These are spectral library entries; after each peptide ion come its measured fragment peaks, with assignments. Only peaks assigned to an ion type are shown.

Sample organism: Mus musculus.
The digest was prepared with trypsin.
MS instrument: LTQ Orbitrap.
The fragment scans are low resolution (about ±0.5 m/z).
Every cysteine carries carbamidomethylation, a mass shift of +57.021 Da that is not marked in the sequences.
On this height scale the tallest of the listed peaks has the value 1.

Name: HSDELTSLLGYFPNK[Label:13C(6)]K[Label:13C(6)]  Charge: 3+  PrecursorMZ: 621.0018
433.29   0.233 (b8-H2O^2 or y7^2)
489.92   0.132 (y8^2 or b9-H2O^2)
498.50   0.259 (y4)
546.73   0.146 (y9^2 or y14^3)
590.00   0.149 (y10^2)
609.12   0.385 (b11^2)
645.51   0.151 (y5)
761.70   0.146 (y13^2)
808.38   0.143 (y6)
818.93   0.164 (y14^2)
862.51   0.317 (y15^2)
865.54   1.000 (y7)
866.58   0.191 (y7 iso1)
883.39   0.470 (b8)
978.53   0.277 (y8 or b9-H2O)
1053.55   0.120 (b10)
Confidence: 99%